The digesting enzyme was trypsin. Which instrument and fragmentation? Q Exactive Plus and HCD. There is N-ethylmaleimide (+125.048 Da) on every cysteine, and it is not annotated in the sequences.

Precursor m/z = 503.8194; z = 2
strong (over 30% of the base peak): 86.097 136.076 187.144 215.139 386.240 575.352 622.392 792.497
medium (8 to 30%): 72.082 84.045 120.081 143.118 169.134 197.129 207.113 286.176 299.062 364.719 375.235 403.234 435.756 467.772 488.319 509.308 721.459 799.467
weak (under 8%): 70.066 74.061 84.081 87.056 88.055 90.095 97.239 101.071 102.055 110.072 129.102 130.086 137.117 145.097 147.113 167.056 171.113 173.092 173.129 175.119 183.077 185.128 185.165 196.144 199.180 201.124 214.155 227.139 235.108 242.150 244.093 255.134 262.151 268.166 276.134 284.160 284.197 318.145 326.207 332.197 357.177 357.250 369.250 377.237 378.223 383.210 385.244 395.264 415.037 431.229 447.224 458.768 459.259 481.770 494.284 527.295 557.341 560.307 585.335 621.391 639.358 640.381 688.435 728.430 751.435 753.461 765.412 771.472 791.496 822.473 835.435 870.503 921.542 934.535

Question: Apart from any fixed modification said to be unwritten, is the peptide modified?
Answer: Reportable modification: yes; a heavy SILAC label on R9.

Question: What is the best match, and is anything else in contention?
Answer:
* TLAVLNPLR[+10.0083]	99%

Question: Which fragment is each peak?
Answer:
70.066,immonium P
72.082,immonium V
74.061,a1
86.097,immonium L/I
87.056,immonium N
143.118,int AV-CO
171.113,int AV
185.128,y1
187.144,a2
197.129,b2-H2O
215.139,b2
268.166,b3-H2O
284.197,int LAV
286.176,b3
357.250,a4
385.244,b4
395.264,y3
509.308,y4
622.392,y5
721.459,y6
792.497,y7

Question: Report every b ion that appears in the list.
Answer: b2, b3 and b4.

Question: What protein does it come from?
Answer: Protein YIPF (Yip1d1, Q9VK46), residues 113 to 121.